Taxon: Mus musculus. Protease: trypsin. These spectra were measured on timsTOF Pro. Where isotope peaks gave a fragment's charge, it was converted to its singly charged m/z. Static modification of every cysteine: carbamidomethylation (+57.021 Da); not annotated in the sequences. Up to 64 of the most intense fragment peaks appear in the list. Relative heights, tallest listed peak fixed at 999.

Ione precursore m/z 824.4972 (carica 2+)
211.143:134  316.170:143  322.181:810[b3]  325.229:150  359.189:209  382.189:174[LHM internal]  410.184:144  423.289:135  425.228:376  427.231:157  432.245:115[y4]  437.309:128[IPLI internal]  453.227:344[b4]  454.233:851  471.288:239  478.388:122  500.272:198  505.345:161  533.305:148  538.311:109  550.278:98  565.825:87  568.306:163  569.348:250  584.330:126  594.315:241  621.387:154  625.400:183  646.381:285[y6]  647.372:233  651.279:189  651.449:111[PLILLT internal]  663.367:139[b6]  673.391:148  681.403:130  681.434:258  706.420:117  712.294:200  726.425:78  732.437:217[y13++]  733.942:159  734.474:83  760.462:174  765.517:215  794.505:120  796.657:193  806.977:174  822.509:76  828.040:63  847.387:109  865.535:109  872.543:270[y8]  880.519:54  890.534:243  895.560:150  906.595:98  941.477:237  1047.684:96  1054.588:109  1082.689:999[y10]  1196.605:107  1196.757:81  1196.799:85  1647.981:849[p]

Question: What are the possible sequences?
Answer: ALHMIPLILLTTSPK
Estimated confidence: 0.99

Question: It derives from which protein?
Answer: NADH-ubiquinone oxidoreductase chain 4 (Mtnd4, P03911), residues 438 to 452; number of other genes with the same peptide: 1.

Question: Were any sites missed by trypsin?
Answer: Zero.